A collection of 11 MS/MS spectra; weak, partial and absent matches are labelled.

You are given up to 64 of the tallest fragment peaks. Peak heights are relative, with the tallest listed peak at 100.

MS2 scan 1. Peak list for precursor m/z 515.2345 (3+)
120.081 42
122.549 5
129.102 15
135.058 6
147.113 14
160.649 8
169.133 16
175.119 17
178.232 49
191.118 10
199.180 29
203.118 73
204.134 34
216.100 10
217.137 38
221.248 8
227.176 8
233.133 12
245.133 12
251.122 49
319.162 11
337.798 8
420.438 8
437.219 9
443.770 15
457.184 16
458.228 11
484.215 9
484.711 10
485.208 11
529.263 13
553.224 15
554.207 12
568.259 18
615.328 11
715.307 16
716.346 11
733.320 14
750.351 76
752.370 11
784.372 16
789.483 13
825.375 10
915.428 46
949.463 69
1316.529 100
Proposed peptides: none found

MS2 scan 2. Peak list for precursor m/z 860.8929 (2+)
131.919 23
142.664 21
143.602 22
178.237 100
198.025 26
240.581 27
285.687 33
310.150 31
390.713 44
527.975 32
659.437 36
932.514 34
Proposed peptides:
#1 ADEPTC(cam)DQLKAMWR, 60%
#2 other, 40%
Identified fragments: y7+ = 932.514

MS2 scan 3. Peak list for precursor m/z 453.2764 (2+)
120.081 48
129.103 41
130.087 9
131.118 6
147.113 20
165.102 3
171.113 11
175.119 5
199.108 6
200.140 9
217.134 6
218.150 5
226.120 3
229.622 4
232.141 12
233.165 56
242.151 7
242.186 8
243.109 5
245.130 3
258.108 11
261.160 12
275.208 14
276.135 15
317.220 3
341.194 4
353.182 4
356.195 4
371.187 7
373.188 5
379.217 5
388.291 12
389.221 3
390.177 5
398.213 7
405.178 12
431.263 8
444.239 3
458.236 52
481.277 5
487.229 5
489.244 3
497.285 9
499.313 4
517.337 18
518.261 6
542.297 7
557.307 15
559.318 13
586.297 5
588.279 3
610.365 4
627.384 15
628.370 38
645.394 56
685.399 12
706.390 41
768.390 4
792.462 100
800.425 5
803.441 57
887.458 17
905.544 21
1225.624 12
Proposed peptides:
#1 LFQELKK, 90%
Identified fragments: y1+ = 147.113, y2+ = 275.208, y3+ = 388.291, y4+ = 517.337, y5+ = 645.394, y6+ = 792.462, b2+ = 261.160, b3+ = 389.221, b4+ = 518.261, y1-H2O+ = 129.103, y1-NH3+ = 130.087, y5-H2O+ = 627.384, y5-NH3+ = 628.370, a2+ = 233.165, p+ = 905.544, internal LK = 242.186, internal QE = 258.108, internal FQ = 276.135, internal FQE = 405.178, immonium F = 120.081

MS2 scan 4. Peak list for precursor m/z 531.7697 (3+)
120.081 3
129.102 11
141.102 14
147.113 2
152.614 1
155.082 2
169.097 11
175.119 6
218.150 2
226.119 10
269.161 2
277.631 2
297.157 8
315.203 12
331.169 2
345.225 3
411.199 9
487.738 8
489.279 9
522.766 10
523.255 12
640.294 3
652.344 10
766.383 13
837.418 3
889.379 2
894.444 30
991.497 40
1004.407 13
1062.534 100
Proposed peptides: unidentified

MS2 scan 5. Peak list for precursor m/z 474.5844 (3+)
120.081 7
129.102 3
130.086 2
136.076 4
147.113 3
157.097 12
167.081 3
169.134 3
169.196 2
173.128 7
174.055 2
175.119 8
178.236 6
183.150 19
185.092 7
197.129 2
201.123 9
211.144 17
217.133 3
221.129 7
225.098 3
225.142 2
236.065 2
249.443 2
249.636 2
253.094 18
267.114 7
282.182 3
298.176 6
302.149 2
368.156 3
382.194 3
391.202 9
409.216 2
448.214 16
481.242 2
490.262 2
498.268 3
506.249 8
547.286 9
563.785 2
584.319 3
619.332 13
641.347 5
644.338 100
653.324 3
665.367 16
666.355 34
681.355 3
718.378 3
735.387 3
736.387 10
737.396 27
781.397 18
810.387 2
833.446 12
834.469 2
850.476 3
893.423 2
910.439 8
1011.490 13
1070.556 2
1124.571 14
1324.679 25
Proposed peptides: none found

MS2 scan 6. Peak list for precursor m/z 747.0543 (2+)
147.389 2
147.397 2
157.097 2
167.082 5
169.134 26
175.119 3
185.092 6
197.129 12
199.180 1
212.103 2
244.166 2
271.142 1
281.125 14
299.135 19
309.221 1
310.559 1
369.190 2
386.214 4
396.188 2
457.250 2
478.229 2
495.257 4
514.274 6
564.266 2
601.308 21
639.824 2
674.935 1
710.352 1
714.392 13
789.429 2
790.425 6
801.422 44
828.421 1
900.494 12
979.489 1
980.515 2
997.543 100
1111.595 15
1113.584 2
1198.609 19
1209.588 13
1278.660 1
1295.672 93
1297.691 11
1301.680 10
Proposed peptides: unidentified

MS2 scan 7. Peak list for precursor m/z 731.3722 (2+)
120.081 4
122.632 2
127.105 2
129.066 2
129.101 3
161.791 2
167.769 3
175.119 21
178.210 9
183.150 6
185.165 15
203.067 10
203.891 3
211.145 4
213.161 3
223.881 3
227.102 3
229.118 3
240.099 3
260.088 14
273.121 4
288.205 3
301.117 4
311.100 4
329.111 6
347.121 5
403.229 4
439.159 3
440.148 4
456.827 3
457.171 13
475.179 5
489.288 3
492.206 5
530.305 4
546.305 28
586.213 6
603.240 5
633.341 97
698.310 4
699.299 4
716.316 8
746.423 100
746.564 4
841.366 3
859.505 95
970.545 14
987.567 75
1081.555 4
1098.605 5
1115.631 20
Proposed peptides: no reliable match

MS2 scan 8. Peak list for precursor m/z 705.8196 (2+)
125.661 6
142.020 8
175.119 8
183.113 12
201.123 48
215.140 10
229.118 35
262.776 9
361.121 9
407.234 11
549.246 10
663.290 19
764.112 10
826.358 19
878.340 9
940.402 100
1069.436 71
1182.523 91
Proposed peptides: no confident match

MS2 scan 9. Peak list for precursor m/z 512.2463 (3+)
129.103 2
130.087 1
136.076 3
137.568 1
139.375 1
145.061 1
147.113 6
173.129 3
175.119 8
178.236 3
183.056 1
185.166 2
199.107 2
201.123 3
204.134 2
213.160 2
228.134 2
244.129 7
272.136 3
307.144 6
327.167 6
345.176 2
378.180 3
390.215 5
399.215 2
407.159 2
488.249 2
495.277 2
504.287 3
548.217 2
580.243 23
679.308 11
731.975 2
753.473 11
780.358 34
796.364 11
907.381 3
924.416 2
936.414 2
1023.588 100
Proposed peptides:
#1 KSENSPHEHNVEK, 25%
#2 other, 75%
Identified fragments: y1+ = 147.113, y6++ = 378.180, b3+ = 345.176, b7+ = 780.358, y1-H2O+ = 129.103, y1-NH3+ = 130.087, b2-NH3+ = 199.107, b3-H2O+ = 327.167

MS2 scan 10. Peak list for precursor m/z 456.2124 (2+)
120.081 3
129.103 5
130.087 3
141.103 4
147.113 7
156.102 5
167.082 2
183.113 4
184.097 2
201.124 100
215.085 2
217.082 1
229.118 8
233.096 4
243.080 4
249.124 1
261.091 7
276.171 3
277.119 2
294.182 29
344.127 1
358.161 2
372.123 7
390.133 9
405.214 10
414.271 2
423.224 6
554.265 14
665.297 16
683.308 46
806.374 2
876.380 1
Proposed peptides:
#1 DIEMEFK, 90%
Identified fragments: y1+ = 147.113, y2+ = 294.182, y3+ = 423.224, y4+ = 554.265, y5+ = 683.308, b2+ = 229.118, b3+ = 358.161, y1-H2O+ = 129.103, y1-NH3+ = 130.087, y2-H2O+ = 276.171, y3-H2O+ = 405.214, y5-H2O+ = 665.297, a2+ = 201.124, internal EM-CO = 233.096, internal EM-H2O = 243.080, internal EF-CO = 249.124, internal EM = 261.091, internal EF = 277.119, internal EME-H2O = 372.123, internal EME = 390.133, immonium F = 120.081

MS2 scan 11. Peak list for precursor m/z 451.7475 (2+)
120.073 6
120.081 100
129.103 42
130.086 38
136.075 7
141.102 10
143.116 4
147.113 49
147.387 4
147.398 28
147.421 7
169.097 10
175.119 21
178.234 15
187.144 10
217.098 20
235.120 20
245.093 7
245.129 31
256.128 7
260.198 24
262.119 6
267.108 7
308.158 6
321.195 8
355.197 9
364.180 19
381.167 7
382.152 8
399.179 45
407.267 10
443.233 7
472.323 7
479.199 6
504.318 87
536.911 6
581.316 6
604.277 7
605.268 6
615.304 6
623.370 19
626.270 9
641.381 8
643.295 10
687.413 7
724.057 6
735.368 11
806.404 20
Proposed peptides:
#1 FNHPFIK, 85%
#2 other, 15%
Identified fragments: y1+ = 147.113, y2+ = 260.198, y3+ = 407.267, y4+ = 504.318, y5+ = 641.381, y5++ = 321.195, b2+ = 262.119, b3+ = 399.179, b5+ = 643.295, y1-H2O+ = 129.103, y1-NH3+ = 130.086, b2-NH3+ = 245.093, b3-H2O+ = 381.167, b3-NH3+ = 382.152, b4-NH3+ = 479.199, b5-NH3+ = 626.270, a5+ = 615.304, p-NH3++ = 443.233, internal HP = 235.120, internal PF = 245.129, immonium F = 120.081

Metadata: Organisms in this study: Spodoptera frugiperda and Trichoplusia ni. The peptides result from digestion with trypsin. Fragments with a clear isotope pattern were recalculated as singly charged ions.